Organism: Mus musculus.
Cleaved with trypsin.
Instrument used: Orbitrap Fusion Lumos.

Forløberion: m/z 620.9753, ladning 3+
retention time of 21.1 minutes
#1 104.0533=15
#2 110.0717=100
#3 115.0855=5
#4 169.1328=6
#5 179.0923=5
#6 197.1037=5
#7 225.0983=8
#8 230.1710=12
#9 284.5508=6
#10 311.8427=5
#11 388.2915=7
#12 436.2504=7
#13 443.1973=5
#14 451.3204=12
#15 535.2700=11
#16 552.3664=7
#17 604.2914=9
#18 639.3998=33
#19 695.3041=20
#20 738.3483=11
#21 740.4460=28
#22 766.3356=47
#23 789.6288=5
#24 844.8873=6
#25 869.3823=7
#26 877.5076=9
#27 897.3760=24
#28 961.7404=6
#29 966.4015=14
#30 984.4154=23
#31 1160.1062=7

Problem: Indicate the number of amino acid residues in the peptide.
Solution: A total of 11 residues.

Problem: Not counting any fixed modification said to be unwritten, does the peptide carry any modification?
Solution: Yes (a TMTpro tag on the N-terminus, carbamidomethylation on C3 and a TMTpro tag on K11).

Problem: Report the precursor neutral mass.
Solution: 1859.904 Da = 3 × (m/z − 1.00728).

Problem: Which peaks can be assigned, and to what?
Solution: 451.3204 y1; 552.3664 y2; 639.3998 y3; 740.4460 y4; 877.5076 y5; 535.2700 b2; 695.3041 b3; 766.3356 b4; 897.3760 b5; 984.4154 b6; 966.4015 b6-H2O; 869.3823 a5; 197.1037 internal SH-CO; 225.0983 internal SH; 104.0533 immonium M; 110.0717 immonium H

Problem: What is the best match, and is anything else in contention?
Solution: (+304.21)-DDC(+57.02)AMSHTSTK(+304.21) (99%)

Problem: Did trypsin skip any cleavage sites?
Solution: None were missed.

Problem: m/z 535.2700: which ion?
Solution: Peak m/z 535.2700 -> b2: the first 2 residues (DD), charge 1+.

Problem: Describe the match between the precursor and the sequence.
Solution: Referenced to the computed m/z of 620.9740, the error is +2.0 ppm.

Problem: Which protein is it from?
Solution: Disks large-associated protein 2 (Dlgap2, Q8BJ42), residues 177 to 187.